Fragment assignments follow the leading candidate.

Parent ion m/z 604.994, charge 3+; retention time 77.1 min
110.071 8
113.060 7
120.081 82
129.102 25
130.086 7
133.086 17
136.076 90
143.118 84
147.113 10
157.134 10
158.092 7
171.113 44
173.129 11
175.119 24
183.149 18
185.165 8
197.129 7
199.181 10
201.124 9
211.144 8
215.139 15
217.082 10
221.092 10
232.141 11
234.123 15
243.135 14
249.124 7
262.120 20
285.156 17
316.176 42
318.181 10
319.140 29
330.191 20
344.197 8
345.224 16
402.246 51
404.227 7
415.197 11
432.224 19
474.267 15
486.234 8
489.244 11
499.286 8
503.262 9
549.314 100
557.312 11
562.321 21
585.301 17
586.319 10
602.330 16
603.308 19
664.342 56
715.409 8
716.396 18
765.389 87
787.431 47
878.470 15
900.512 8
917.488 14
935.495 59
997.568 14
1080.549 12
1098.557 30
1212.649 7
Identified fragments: [(120.081, "Imm-F"), (136.076, "Imm-Y"), (143.118, "a2+"), (158.092, "y1-NH3+"), (171.113, "b2+"), (175.119, "y1+"), (197.129, "int LT-H2O"), (215.139, "int LT"), (217.082, "int TD"), (221.092, "int YG"), (232.141, "y2+"), (234.123, "int NF-CO"), (262.120, "int NF"), (285.156, "b3+"), (318.181, "int FGL"), (319.140, "int NFG"), (345.224, "y3+"), (402.246, "y4+"), (404.227, "a4+"), (415.197, "b4-NH3+"), (432.224, "b4+"), (489.244, "b5+"), (549.314, "y5+"), (585.301, "b6-NH3+"), (602.330, "b6+"), (664.342, "y6+"), (715.409, "b7+"), (765.389, "y7+"), (878.470, "b8+"), (917.488, "b9-H2O+"), (935.495, "b9+"), (1080.549, "y10-H2O+"), (1098.557, "y10+")]
Call: AVNFGLIYGLTDFGLGR [0.99]
Calculated monoisotopic mass: 1811.9570 Da | Matched intensity: 70% | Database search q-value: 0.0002 | Residues the ladder does not order: A1-V2
Likely interfering peptide: FTIELITPIAIEEGLR, charge 3, m/z 605.68; its peaks: b2+ 249.124, y4+ 474.267, y5+ 603.308, y6+ 716.396, y7+ 787.431, y8+ 900.512, y9+ 997.568

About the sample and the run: The protein sample was treated with trypsin for digestion. Mass spectrometer: Orbitrap Exploris 480. Fragmentation method: HCD.